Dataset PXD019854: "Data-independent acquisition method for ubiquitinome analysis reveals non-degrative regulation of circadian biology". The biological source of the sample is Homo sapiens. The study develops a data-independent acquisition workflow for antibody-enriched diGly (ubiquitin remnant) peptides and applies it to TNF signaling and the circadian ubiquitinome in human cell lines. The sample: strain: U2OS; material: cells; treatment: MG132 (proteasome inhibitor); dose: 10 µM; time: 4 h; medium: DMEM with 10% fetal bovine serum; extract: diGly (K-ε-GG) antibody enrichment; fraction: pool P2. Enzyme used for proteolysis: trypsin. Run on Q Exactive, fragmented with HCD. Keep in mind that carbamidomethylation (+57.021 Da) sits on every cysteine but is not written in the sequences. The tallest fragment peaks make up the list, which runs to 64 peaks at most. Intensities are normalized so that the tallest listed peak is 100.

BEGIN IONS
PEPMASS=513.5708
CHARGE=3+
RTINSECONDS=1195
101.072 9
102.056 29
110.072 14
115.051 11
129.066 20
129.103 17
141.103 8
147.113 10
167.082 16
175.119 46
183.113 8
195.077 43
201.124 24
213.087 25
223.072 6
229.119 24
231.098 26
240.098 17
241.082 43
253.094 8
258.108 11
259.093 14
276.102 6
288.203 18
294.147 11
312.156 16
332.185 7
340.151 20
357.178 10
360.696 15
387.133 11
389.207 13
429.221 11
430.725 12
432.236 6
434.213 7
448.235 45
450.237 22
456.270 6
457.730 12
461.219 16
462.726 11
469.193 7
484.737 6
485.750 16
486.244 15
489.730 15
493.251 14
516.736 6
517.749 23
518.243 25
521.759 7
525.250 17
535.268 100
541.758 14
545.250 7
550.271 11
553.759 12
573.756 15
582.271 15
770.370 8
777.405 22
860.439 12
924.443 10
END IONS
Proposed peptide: EEVEQM(+15.99)K(+114.04)SCLR, probability 99%
PTMs: oxidation on M6 and a diglycine remnant of ubiquitin on K7 | Intensity explained: 55% | Cleavages seen: 7 of 10 | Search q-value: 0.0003 | Taxon: Homo sapiens | Precursor neutral mass: 1537.691 Da
Ions assigned: y4+ (535.268); y1+ (175.119); y3+ (448.235); b2-H2O+ (241.082); a1+ (102.056); a2+ (231.098); y4-NH3+ (518.243); int. EV-CO (201.124); int. EV (229.119); y7-H2O++ (517.749); y5+ (777.405); b3-H2O+ (340.151); y2+ (288.203); int. EQ-H2O (240.098); y8-H2O++ (582.271); b2+ (259.093); y5++ (389.207); y6-CH4SO+ (860.439); y6-CH4SO++ (430.725); int. EQ (258.108); y6++ (462.726); y6+ (924.443); int. VEQ (357.178); imm Q (101.072); b4-H2O+ (469.193); int. QM(+15.99) (276.102)